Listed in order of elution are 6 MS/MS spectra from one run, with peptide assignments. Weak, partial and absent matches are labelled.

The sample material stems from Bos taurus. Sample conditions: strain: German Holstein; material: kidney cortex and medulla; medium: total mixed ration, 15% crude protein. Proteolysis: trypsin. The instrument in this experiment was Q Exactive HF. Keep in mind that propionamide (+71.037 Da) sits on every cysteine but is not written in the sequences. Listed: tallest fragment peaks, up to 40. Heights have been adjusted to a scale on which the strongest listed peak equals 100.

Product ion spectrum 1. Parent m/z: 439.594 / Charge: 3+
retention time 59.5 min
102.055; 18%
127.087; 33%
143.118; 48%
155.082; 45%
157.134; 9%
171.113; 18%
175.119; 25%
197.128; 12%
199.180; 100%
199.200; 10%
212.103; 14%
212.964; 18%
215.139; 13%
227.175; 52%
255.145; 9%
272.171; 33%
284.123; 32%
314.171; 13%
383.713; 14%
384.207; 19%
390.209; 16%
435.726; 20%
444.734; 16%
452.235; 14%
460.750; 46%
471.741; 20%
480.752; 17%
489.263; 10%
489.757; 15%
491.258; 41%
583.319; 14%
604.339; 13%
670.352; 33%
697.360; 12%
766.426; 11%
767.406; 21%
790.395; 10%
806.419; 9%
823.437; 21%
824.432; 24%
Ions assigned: 175.119 -> y1, 272.171 -> y2, 766.426 -> y7, 383.713 -> y7^2, 823.437 -> y8, 460.750 -> y9^2, 489.263 -> y10^2, 227.175 -> b2, 255.145 -> y2-17, 583.319 -> y5-17, 806.419 -> y8-17, 452.235 -> y9-17^2, 480.752 -> y10-17^2, 199.180 -> a2, 127.087 -> internal GP-28, 143.118 -> internal LG-28, 155.082 -> internal GP, 171.113 -> internal LG, 197.128 -> internal LT-18, 212.103 -> internal GPG, 215.139 -> internal LT
Match: LLLGPGPS[Dehydrated]NLTPR
Conf.: low
Not ruled out: LLLGPGPSNLT[Dehydrated]PR (very low)
The site of the modification is ambiguous.

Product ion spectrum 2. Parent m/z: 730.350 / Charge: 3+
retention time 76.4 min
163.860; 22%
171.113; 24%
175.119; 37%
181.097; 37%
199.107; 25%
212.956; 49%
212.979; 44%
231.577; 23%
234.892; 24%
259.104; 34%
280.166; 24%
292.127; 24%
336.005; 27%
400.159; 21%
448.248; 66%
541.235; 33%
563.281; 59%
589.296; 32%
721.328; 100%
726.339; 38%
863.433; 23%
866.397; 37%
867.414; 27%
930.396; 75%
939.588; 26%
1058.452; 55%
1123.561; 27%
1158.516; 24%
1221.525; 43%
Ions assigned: 175.119 -> y1, 448.248 -> y4, 563.281 -> y5, 726.339 -> y6, 930.396 -> y8, 1058.452 -> y9, 1221.525 -> y10, 259.104 -> b3, 866.397 -> y8-64, 541.235 -> b5-17, 171.113 -> internal PT-28, 181.097 -> internal PT-18, 199.107 -> internal PT, 292.127 -> internal YQ, 589.296 -> internal PTVYQ
Match: SNGWILPTVYQGM[Oxidation]YN[Deamidated]ATTR
Conf.: fairly high
Order not shown by the fragments: S1-G3, W4-V9, G12-M13, A16-T18

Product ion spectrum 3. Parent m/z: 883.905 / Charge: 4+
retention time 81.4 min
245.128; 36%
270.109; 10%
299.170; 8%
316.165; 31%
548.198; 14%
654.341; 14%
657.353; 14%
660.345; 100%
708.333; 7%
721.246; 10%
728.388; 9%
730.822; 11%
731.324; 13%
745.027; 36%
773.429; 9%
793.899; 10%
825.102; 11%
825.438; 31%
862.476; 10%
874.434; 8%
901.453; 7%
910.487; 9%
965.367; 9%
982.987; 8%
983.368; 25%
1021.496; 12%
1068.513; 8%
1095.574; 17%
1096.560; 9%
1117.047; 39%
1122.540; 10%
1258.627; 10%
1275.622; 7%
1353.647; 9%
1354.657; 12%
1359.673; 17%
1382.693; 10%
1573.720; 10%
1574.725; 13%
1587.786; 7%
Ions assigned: 660.345 -> y6, 773.429 -> y7, 910.487 -> y8, 1095.574 -> y11, 1258.627 -> y12, 1359.673 -> y13, 793.899 -> y15^2, 1068.513 -> y20^2, 1117.047 -> y21^2, 745.027 -> y21^3, 721.246 -> b7, 983.368 -> b9, 245.128 -> y4-17^2, 965.367 -> b9-18, 270.109 -> internal PGD, 316.165 -> internal PFA, 548.198 -> internal PGDYD
Match: DGSCSAEYVPFAPGDYDVNITYGGAHIPGSPFR at M+2
Conf.: fairly high
Order not shown by the fragments: D1-E7, Y8-V9, P10-A12, G14-V18, N19-I20, G23-A25, P28-R33

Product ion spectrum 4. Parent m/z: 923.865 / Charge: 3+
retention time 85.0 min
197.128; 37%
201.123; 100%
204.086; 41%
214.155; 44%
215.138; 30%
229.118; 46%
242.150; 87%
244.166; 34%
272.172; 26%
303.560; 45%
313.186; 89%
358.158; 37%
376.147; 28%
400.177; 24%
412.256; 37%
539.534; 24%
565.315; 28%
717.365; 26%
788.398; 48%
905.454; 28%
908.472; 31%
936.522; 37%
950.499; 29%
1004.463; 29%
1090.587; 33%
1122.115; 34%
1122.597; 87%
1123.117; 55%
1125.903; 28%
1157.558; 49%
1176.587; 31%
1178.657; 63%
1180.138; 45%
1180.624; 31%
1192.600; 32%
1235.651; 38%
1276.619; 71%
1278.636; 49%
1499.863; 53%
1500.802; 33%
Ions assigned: 1499.863 -> y14, 1122.115 -> y23^2, 1178.657 -> y24^2, 242.150 -> b2, 313.186 -> b3, 412.256 -> b4, 214.155 -> a2
Match: QLAVLGAGLM[Oxidation]GAGIAQVSVDKGLQTILK at M+2
Conf.: low

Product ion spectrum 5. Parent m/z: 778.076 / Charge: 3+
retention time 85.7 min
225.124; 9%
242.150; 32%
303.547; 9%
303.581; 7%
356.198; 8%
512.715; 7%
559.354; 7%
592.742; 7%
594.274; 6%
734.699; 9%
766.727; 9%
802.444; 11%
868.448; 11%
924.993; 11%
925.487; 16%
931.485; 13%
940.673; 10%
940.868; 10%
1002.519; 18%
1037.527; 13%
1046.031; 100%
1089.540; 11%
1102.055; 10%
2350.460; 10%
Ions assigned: 559.354 -> y5, 802.444 -> y7, 931.485 -> y8, 1002.519 -> y9, 868.448 -> y15^2, 924.993 -> y16^2, 1046.031 -> y19^2, 242.150 -> b2, 356.198 -> b4, 1089.540 -> b10, 1037.527 -> y19-17^2, 225.124 -> b2-17, 925.487 -> y16^2 13C
Match: LQGGQIEEVILQAENELSLAR with a sodium ion in place of a proton (+21.982 Da); the site is not settled
Conf.: low

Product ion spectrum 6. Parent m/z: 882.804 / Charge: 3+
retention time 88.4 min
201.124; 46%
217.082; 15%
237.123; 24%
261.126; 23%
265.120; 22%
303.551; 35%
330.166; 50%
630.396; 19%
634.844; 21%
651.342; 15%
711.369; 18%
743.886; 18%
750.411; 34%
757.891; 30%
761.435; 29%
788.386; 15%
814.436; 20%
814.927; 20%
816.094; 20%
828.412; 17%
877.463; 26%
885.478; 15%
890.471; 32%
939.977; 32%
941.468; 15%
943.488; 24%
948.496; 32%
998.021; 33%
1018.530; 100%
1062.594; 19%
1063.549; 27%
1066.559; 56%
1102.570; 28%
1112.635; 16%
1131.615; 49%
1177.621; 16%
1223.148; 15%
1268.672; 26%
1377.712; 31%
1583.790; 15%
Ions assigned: 630.396 -> y6, 761.435 -> y7, 890.471 -> y8, 1018.530 -> y9, 1131.615 -> y10, 1268.672 -> y11, 634.844 -> y11^2, 1583.790 -> y13, 948.496 -> y16^2, 998.021 -> y17^2, 1066.559 -> y18^2, 1223.148 -> y21^2, 201.124 -> b2, 330.166 -> b3, 651.342 -> b6, 750.411 -> b7, 1062.594 -> b10, 1377.712 -> b12, 757.891 -> b13^2, 814.436 -> b14^2, 939.977 -> y16-17^2
Match: TVELAHVQLAWEHIQEMAATVLR at M+1
Conf.: high
Order not shown by the fragments: T1-V2, L4-A5, Q8-A10, W11-E12, A18-R23